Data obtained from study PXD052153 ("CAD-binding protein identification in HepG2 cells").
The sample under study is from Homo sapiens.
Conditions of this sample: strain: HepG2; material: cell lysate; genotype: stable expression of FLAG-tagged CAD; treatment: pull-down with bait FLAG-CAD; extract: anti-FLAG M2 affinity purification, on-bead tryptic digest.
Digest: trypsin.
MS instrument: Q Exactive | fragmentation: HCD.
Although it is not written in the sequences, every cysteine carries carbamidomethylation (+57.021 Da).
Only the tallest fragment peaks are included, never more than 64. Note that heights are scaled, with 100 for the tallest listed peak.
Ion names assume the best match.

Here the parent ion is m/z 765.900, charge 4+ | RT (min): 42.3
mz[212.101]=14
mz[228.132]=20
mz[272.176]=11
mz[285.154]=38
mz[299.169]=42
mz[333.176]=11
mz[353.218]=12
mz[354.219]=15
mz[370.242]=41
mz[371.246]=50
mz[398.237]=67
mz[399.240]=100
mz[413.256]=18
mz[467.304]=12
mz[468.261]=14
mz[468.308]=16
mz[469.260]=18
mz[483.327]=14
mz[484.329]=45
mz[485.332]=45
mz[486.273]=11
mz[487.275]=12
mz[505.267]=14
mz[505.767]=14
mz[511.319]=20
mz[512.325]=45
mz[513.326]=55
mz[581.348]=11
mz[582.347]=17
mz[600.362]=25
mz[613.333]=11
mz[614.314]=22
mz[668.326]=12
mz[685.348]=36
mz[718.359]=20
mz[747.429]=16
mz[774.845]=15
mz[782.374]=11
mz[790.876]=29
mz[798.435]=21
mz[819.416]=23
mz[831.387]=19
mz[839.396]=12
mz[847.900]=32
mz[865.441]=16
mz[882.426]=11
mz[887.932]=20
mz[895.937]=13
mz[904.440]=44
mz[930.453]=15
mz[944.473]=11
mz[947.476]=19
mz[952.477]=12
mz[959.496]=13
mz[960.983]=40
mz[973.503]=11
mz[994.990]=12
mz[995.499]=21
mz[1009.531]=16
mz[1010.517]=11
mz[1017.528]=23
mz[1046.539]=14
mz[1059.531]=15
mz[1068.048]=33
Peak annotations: none made
Proposed sequence: no reliable match